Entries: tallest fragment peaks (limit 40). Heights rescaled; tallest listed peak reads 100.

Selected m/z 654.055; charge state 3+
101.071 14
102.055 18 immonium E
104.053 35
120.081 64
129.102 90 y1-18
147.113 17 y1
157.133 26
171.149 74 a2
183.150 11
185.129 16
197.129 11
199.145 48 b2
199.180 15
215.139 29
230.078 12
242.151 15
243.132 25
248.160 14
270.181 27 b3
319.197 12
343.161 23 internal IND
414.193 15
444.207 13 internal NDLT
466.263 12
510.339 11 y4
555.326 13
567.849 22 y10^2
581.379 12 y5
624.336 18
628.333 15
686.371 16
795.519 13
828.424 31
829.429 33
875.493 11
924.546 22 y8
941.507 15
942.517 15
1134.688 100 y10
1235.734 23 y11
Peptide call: VVAINDLTPIETIAHLLK (prob. 0.99)
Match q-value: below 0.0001
Source protein: Glyceraldehyde-3-phosphate dehydrogenase (Amuc_1417, B2UKW7)
Location: 28-45
Measured neutral mass: 1959.143 Da
Order taken from the database: I4-L7, P9-I10, E11-I13, H15-L17

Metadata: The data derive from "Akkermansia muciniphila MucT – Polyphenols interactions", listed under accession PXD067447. The sample was taken from Akkermansia muciniphila ATCC BAA-835. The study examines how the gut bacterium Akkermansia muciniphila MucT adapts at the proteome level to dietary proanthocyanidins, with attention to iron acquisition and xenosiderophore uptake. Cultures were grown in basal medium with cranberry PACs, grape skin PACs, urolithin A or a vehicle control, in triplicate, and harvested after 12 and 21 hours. Sample details: strain: MucT (ATCC BAA-835); material: cells; medium: basal medium; treatment: vehicle control; time: 21 h. Protein digestion was performed with trypsin. Instrument = Orbitrap Exploris 480; fragmentation = HCD.